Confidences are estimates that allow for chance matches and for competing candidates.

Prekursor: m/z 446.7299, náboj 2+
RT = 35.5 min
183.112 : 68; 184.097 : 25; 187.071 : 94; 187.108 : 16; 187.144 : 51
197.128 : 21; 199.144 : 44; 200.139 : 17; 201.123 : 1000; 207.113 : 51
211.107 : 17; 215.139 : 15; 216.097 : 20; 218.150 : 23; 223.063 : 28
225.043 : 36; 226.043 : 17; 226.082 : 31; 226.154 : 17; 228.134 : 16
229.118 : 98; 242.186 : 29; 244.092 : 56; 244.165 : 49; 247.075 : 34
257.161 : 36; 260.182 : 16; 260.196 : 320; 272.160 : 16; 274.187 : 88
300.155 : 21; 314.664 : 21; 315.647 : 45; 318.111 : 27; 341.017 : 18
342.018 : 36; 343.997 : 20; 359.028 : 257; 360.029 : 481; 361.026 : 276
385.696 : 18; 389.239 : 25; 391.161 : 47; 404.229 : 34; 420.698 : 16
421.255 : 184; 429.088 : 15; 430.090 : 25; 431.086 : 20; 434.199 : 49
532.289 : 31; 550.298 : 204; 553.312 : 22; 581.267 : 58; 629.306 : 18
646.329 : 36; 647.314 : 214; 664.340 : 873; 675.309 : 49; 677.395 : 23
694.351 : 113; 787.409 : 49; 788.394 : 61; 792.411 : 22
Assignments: {"y2": 274.187, "y3": 421.255, "y4": 550.298, "y5": 664.340, "b2": 229.118, "y2-NH3": 257.161, "y3-NH3": 404.229, "y4-H2O": 532.289, "y5-H2O": 646.329, "y5-NH3": 647.314, "b2-H2O": 211.107, "a2": 201.123, "internal-LN-CO": 200.139, "internal-NE-CO": 216.097, "internal-NE-H2O": 226.082, "internal-LN": 228.134, "internal-NE": 244.092, "internal-NEF": 391.161}
Sequences that fit:
1) DLNEFVR: strong
Calculated monoisotopic mass: 891.4450 Da | Precursor error: +0.2 ppm | Bond coverage: 4 of 6 | Protein: Altered inheritance of mitochondria protein 24, mitochondrial (CTHT_0050020, G0SBE8) | Residues: 367-373 | Species: Chaetomium thermophilum | Precursor neutral mass: 891.445 Da | Order not fixed by the main ion series: D1-L2, V6-R7

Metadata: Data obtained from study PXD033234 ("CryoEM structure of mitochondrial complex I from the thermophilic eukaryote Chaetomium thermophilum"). Sample from Thermochaetoides thermophila. Conditions of this sample: material: purified mitochondrial complex I. Digestion protease: trypsin. Mass spectrometer: Orbitrap Fusion Lumos. Fragmentation method: HCD.